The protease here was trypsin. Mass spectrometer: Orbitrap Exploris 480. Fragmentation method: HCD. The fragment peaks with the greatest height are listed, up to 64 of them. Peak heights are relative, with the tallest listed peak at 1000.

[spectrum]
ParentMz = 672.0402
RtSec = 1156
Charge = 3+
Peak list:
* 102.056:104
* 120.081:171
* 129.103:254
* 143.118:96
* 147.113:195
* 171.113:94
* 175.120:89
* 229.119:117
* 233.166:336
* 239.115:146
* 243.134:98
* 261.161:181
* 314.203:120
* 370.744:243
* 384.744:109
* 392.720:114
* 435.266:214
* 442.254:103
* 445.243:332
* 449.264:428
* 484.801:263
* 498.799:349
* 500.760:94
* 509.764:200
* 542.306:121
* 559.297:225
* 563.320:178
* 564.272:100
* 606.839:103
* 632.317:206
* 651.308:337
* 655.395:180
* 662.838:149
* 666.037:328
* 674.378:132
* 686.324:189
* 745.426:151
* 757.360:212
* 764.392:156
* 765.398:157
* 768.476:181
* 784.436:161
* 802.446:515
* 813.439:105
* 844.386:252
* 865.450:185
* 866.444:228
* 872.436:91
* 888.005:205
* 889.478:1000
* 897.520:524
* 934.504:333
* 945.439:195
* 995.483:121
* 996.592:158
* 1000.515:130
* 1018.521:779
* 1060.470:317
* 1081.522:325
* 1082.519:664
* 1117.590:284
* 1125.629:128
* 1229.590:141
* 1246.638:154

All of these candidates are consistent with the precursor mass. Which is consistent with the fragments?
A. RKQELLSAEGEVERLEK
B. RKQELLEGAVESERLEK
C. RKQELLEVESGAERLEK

Option C.

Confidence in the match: confident, 99%
Peak annotations: 147.113 y1+, 745.426 y6+, 802.446 y7+, 889.478 y8+, 445.243 y8++, 1018.521 y9+, 509.764 y9++, 1117.590 y10+, 559.297 y10++, 1246.638 y11+, 865.450 y15++, 542.306 b4+, 655.395 b5+, 768.476 b6+, 384.744 b6++, 897.520 b7+, 449.264 b7++, 996.592 b8+, 498.799 b8++, 1125.629 b9+, 563.320 b9++, 606.839 b10++, 813.439 b14++, 934.504 b16++, 129.103 y1-H2O+, 784.436 y7-H2O+, 392.720 y7-H2O++, 1000.515 y9-H2O+, 500.760 y9-H2O++, 666.037 prec-H2O+++, 229.119 internal-EV, 243.134 internal-EL, 102.056 immonium E
Probable co-eluting peptide: IFSETLSSSQSR/2 at m/z 671.34, with 175.120 y1+, 261.161 b2+, 564.272 y5+, 651.308 y6+, 764.392 y7+, 1081.522 y10+